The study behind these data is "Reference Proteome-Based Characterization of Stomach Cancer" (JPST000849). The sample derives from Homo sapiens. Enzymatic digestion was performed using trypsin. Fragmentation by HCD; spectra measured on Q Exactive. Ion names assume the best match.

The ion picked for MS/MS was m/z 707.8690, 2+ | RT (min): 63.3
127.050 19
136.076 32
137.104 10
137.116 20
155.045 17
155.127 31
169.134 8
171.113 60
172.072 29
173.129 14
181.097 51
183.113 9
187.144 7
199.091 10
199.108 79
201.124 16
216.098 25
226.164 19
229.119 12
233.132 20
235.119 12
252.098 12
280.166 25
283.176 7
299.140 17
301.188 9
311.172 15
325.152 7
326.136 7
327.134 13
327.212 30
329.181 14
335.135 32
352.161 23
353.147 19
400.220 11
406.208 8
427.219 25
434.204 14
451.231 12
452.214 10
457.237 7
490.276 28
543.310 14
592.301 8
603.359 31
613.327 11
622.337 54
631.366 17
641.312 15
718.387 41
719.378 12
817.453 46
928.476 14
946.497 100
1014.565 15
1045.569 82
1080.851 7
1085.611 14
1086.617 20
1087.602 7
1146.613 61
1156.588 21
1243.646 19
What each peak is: y(1) 155.127; y(2) 226.164; y(3) 327.212; y(4) 490.276; y(5) 603.359; y(6) 718.387; y(7) 817.453; y(8) 946.497; y(9) 1045.569; y(10) 1146.613; y(11)(2+) 622.337; b(2) 172.072; y(1)-18 137.116; y(11)-18(2+) 613.327; b(2)-17 155.045; b(3)-17 252.098; b(4)-18 352.161; b(4)-17 353.147; b(5)-18 451.231; b(5)-17 452.214; internal PT-28 171.113; internal TV-28 173.129; internal PT-18 181.097; internal TV-18 183.113; internal PT 199.108; internal TV 201.124; internal VE 229.119; internal PTVE 427.219; internal PTVEVD 641.312; Imm-Y 136.076
Call: GNPTVEVDLYTAK[+8.0142]
Estimated probability: 99%
Not ruled out: none
Modified residues: a heavy SILAC label on K13; Elemental formula: C56[13C]6H99N13[15N]2O22; Intensity explained: 68%; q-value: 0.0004; Organism: Homo sapiens; Measured neutral mass: 1413.723 Da